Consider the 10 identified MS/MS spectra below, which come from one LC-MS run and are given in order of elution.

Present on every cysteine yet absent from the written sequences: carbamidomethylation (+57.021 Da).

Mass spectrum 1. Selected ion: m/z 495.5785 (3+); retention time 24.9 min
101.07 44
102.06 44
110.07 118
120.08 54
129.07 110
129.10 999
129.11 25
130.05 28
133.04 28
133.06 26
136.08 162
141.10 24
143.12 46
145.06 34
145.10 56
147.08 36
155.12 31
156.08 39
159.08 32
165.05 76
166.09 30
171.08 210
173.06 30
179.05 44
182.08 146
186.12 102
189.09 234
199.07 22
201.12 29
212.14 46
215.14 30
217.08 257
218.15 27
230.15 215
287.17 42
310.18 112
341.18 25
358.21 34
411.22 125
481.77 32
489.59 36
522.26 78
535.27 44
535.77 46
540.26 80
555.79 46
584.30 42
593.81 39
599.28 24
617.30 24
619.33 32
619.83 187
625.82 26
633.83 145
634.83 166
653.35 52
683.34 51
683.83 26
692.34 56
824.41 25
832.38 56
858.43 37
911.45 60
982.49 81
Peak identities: 182.08: y1, 310.18: y2, 411.22: y3, 540.26: y4, 653.35: y5, 824.41: y7, 911.45: y8, 982.49: y9, 555.79: y10 2+, 584.30: y11 2+, 634.83: y12 2+, 692.34: y13 2+, 217.08: b2, 832.38: b9, 147.08: y2-NH3 2+, 522.26: y4-H2O, 625.82: y12-H2O 2+, 683.34: y13-H2O 2+, 683.83: y13-NH3 2+, 199.07: b2-H2O, 189.09: a2, 287.17: TGK internal, 358.21: TGKA internal, 102.06: Imm-E, 136.08: Imm-Y
Assignment: TDTGKASGNLETKY
Probability: 0.99
Modifications: none
Formula: C62H101N17O25

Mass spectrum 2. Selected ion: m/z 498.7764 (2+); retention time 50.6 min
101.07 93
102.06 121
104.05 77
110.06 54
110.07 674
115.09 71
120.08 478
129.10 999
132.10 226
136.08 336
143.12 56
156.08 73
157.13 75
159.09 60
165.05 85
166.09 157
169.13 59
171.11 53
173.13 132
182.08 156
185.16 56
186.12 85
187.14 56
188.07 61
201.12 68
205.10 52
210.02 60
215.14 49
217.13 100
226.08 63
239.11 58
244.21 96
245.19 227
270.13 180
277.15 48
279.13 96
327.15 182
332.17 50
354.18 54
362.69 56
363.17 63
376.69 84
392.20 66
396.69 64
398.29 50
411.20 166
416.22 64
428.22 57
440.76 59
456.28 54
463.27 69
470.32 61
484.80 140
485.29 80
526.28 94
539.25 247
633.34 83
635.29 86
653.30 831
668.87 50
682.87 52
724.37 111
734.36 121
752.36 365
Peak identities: 132.10: y1, 245.19: y2, 239.11: b2, 411.20: b4, 539.25: b5, 270.13: b5 2+, 653.30: b6, 327.15: b6 2+, 752.36: b7, 376.69: b7 2+, 635.29: b6-H2O, 734.36: b7-H2O, 724.37: a7, 101.07: Imm-Q, 110.07: Imm-H
Assignment: HTTAQNVLL
Probability: 0.99
Modifications: none
Formula: C43H73N13O14

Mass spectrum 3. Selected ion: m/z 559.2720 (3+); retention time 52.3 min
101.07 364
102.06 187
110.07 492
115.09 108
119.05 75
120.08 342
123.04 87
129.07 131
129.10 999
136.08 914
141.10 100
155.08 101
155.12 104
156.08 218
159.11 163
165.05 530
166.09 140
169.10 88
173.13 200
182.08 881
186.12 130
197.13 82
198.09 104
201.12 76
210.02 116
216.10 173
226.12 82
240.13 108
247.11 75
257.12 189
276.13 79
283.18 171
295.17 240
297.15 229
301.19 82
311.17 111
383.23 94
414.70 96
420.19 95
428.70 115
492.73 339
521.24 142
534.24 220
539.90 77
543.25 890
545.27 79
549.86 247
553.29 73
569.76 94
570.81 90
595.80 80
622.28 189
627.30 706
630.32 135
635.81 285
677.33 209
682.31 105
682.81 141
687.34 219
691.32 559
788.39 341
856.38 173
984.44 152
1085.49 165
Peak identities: 182.08: y1, 295.17: y2, 622.28: b5, 856.38: b7, 428.70: b7 2+, 984.44: b8, 492.73: b8 2+, 1085.49: b9, 543.25: b9 2+, 627.30: b11 2+, 691.32: b12 2+, 420.19: b7-NH3 2+, 534.24: b9-H2O 2+, 682.31: b12-H2O 2+, 682.81: b12-NH3 2+, 141.10: PA-CO internal, 169.10: PA internal, 297.15: PAQ internal, 101.07: Imm-Q, 110.07: Imm-H, 136.08: Imm-Y
Assignment: RYGMNPHQTPAQLY
Probability: 0.99
Modifications: none
Formula: C74H110N22O21S

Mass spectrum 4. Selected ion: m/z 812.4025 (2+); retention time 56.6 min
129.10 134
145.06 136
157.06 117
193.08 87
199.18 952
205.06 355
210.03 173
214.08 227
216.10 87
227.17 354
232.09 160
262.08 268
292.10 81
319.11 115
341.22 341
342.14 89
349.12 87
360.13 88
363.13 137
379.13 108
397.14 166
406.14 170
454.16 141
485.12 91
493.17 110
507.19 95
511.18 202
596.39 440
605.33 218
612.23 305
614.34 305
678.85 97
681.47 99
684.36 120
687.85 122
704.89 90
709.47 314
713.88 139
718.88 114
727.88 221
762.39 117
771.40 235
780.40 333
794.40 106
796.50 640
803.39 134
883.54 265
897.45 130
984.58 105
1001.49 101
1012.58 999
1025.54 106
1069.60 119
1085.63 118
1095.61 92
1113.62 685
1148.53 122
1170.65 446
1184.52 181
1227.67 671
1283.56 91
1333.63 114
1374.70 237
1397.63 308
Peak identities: 193.08: y2, 397.14: y4, 454.16: y5, 511.18: y6, 612.23: y7, 1184.52: y12, 1397.63: y14, 227.17: b2, 341.22: b3, 596.39: b5, 709.47: b6, 796.50: b7, 883.54: b8, 1012.58: b9, 1113.62: b10, 1170.65: b11, 1227.67: b12, 614.34: b12 2+, 1374.70: b13, 687.85: b13 2+, 232.09: y3-H2O, 379.13: y4-H2O, 493.17: y6-H2O, 1333.63: y14-CH4SO, 1095.61: b10-H2O, 605.33: b12-H2O 2+, 678.85: b13-H2O 2+, 199.18: a2, 681.47: a6, 984.58: a9, 1085.63: a10, 780.40: p-CH4SO 2+, 803.39: p-H2O 2+, 145.06: GS internal, 205.06: GM(ox) internal, 216.10: TGG internal, 262.08: GGM(ox) internal, 292.10: M(ox)GS internal, 319.11: GGM(ox)G internal, 349.12: GM(ox)GS internal, 363.13: TGGM(ox) internal
Assignment: LINVRLSSETGGM(ox)GSS
Probability: 0.99
Modifications: oxidation on M13
Formula: C65H114N20O26S

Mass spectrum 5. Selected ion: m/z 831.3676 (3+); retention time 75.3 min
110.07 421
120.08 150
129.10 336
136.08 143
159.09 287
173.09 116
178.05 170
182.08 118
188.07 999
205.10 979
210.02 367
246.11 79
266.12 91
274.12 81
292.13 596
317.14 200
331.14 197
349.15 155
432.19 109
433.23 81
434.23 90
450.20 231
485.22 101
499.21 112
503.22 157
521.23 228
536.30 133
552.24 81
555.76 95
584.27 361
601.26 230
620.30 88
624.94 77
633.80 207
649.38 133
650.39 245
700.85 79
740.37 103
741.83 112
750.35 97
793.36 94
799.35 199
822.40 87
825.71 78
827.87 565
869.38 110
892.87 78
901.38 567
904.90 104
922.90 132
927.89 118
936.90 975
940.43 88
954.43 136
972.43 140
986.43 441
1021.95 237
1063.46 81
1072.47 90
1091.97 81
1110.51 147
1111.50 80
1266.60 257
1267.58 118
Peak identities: 205.10: y1, 292.13: y2, 349.15: y3, 450.20: y4, 521.23: y5, 620.30: y6, 266.12: b3, 750.35: b7, 499.21: b9 2+, 1110.51: b10, 555.76: b10 2+, 584.27: b11 2+, 1266.60: b12, 633.80: b12 2+, 741.83: b14 2+, 799.35: b15 2+, 827.87: b16 2+, 901.38: b17 2+, 936.90: b18 2+, 986.43: b19 2+, 1021.95: b20 2+, 1072.47: b21 2+, 274.12: y2-H2O, 331.14: y3-H2O, 432.19: y4-H2O, 503.22: y5-H2O, 317.14: b6-H2O 2+, 892.87: b17-NH3 2+, 927.89: b18-H2O 2+, 1063.46: b21-H2O 2+, 1091.97: b22-H2O 2+, 173.09: AT internal, 246.11: TGS internal, 110.07: Imm-H, 159.09: Imm-W
Assignment: AGHDNRVSCLGVTDDGM(ox)AVATGSW
Probability: 0.99
Modifications: oxidation on M17
Formula: C101H158N32O38S2

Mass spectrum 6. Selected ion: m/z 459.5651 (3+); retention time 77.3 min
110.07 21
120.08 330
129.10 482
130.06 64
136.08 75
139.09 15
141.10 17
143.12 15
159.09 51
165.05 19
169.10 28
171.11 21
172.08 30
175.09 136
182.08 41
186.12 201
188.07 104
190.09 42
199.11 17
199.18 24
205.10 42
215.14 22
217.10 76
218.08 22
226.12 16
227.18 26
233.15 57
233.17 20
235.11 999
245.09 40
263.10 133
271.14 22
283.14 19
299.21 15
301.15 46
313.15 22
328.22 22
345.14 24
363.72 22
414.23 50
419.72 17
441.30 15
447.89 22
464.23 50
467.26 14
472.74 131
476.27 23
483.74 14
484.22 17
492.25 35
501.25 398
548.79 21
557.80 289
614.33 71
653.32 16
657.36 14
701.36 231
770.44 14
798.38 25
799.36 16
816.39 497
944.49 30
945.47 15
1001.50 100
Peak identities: 182.08: y1, 345.14: y2, 614.33: y4, 701.36: y5, 816.39: y6, 944.49: y7, 472.74: y7 2+, 1001.50: y8, 557.80: y9 2+, 263.10: b2, 798.38: y6-H2O, 799.36: y6-NH3, 464.23: y7-NH3 2+, 492.25: y8-H2O 2+, 548.79: y9-H2O 2+, 245.09: b2-H2O, 235.11: a2, 143.12: LG-CO internal, 171.11: LG internal, 186.12: GK internal, 299.21: LGK internal, 301.15: GKD internal, 414.23: LGKD internal, 120.08: Imm-F, 136.08: Imm-Y
Assignment: DFLGKDSIRYY
Probability: 0.99
Modifications: none
Formula: C64H93N15O19

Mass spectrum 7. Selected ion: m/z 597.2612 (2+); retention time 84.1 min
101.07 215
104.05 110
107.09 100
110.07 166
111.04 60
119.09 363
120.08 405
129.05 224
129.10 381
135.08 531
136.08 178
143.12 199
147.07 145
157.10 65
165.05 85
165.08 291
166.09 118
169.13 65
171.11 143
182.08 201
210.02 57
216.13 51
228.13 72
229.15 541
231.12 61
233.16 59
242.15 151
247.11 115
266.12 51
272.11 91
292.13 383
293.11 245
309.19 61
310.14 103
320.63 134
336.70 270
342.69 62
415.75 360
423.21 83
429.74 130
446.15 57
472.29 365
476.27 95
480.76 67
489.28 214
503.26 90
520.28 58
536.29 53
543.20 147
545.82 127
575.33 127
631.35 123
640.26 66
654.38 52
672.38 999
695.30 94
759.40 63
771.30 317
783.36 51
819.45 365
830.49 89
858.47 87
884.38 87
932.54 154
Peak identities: 182.08: y1, 310.14: y2, 446.15: b4, 543.20: b5, 640.26: b6, 771.30: b7, 884.38: b8, 292.13: y2-H2O, 293.11: y2-NH3, 101.07: Imm-Q, 104.05: Imm-M, 136.08: Imm-Y
Assignment: MCGPPPMIQY
Probability: 0.90
Modifications: only the fixed ones
Formula: C52H80N12O14S3

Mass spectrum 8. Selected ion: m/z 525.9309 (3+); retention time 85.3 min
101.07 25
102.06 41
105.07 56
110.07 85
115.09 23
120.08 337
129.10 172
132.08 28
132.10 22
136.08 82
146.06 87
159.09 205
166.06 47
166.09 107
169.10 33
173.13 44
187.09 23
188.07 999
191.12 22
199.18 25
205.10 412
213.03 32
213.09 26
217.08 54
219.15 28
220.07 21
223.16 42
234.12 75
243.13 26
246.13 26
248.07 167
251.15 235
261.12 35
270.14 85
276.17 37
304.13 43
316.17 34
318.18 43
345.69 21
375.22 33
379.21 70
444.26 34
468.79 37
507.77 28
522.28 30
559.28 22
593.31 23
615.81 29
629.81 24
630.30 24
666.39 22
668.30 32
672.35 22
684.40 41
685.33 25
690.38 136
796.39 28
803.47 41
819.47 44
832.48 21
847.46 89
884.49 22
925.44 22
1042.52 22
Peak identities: 205.10: y1, 318.18: y2, 251.15: b2, 379.21: b3, 668.30: b6, 796.39: b7, 1042.52: b9, 629.81: b11 2+, 187.09: y1-H2O, 925.44: b8-H2O, 223.16: a2, 101.07: Imm-Q, 102.06: Imm-E, 110.07: Imm-H, 120.08: Imm-F, 159.09: Imm-W
Assignment: LHQSSDKFVSELW
Probability: 0.99
Modifications: none
Formula: C72H106N18O22

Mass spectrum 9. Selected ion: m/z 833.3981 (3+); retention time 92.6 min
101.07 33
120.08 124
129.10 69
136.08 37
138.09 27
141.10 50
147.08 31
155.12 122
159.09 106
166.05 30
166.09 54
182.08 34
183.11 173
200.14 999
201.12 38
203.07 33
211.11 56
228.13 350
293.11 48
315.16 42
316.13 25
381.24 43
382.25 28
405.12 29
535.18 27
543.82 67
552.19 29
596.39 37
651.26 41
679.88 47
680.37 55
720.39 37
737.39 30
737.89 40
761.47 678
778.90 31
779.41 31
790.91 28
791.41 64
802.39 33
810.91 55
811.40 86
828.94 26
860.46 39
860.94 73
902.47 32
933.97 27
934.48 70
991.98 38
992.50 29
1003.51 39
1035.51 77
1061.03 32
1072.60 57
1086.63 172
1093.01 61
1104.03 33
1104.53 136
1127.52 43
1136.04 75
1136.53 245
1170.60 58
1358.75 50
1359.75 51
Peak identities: 166.09: y1, 761.47: y6, 381.24: y6 2+, 1086.63: y9, 543.82: y9 2+, 1358.75: y12, 679.88: y12 2+, 737.39: y13 2+, 810.91: y14 2+, 933.97: y16 2+, 1136.04: y20 2+, 228.13: b2, 315.16: b3, 802.39: y14-NH3 2+, 1104.03: y20-CH4SO 2+, 1127.52: y20-NH3 2+, 211.11: b2-NH3, 200.14: a2, 183.11: LS-H2O internal, 201.12: LS internal, 203.07: SD internal, 382.25: PRK internal, 405.12: SDSD internal, 596.39: PRKTI internal, 101.07: Imm-Q, 120.08: Imm-F, 680.37: y12 2+ isotope, 737.89: y13 2+ isotope, 811.40: y14 2+ isotope, 1359.75: y12 isotope
Assignment: NLSDSDFVM(ox)DGSQPLDPRKTIF
Probability: 0.90
Modifications: oxidation on M9
Formula: C108H168N28O38S

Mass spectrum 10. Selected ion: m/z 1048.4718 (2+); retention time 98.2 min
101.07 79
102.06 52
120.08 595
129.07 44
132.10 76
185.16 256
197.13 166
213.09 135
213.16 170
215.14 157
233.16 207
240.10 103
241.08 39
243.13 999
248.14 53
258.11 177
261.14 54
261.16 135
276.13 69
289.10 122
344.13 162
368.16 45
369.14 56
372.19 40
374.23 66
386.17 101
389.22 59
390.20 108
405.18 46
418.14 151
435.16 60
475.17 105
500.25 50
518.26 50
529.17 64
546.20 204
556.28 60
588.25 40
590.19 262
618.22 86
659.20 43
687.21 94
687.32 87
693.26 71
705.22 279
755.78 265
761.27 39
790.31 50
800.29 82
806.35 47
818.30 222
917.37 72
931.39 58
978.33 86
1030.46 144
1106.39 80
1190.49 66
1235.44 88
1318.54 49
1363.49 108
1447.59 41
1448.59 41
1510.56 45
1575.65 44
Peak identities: 132.10: y1, 261.14: y2, 374.23: y3, 213.16: b2, 556.28: b5, 687.32: b6, 917.37: b8, 1030.46: b9, 1190.49: b10, 1318.54: b11, 1447.59: b12, 1575.65: b13, 243.13: y2-H2O, 185.16: a2, 344.13: PDM internal, 368.16: QEQ-H2O internal, 372.19: FLE-H2O internal, 386.17: QEQ internal, 389.22: QFL internal, 390.20: FLE internal, 405.18: EQF internal, 418.14: CQE internal, 475.17: PDMM internal, 518.26: EQFL internal, 546.20: CQEQ internal, 590.19: PDMMD internal, 705.22: PDMMDD internal, 101.07: Imm-Q, 102.06: Imm-E, 120.08: Imm-F, 1448.59: b12 isotope
Assignment: LVPDMMDDICQEQFLEL
Probability: 0.99
Modifications: only the fixed ones
Formula: C90H142N20O31S3

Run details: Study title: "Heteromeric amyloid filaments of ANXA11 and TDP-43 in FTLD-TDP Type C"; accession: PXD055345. Sample: Homo sapiens. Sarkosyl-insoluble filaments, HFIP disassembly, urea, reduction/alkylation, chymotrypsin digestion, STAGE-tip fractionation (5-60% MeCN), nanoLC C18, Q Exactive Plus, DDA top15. Sample details: material: prefrontal cortex, sarkosyl-insoluble filament extract; clinical group: FTLD-TDP type C; extract: sarkosyl-insoluble, chymotrypsin digest; fraction: 4. The digesting enzyme was chymotrypsin. The peptide ions were fragmented by HCD; the mass spectrometer was Q Exactive Plus.